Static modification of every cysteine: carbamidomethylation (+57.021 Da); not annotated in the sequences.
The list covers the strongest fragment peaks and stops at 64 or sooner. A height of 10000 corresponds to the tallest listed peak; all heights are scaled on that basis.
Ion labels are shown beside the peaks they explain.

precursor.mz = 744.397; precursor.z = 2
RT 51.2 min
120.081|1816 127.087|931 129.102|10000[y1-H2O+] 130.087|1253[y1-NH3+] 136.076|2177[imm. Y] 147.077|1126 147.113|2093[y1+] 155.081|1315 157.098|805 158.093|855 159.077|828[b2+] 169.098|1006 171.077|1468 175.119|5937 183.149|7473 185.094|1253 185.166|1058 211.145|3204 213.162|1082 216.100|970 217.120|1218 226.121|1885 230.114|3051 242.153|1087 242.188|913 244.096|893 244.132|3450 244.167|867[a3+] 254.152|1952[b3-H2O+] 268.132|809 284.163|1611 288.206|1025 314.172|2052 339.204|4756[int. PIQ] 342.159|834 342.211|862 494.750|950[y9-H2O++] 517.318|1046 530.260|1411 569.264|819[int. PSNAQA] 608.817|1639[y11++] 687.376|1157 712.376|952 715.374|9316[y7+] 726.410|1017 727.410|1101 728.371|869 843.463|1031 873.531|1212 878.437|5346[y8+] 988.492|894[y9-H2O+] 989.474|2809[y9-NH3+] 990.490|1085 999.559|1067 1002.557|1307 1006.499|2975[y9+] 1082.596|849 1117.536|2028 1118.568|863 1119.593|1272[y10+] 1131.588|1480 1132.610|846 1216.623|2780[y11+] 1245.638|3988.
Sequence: GTLPIQYPSNAQAK (0.99)
Modified residues: none; Calculated monoisotopic mass: 1486.7780 Da; Cleavages seen: 7 of 13; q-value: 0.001

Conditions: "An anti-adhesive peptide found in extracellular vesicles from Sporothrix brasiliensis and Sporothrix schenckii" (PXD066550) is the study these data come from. The sample comes from Sporothrix sp. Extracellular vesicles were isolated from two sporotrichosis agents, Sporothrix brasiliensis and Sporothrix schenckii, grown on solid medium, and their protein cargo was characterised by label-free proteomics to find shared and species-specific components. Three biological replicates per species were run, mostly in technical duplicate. EVs lyophilized, bead-lysed in 8 M urea, reduced (DTT), alkylated (iodoacetamide), trypsin-digested, stage-tip desalted; nanoLC C18 90-min gradient on Orbitrap Exploris 480, DDA with HCD. Protease used: trypsin. Run on Orbitrap Exploris 480, fragmented with HCD.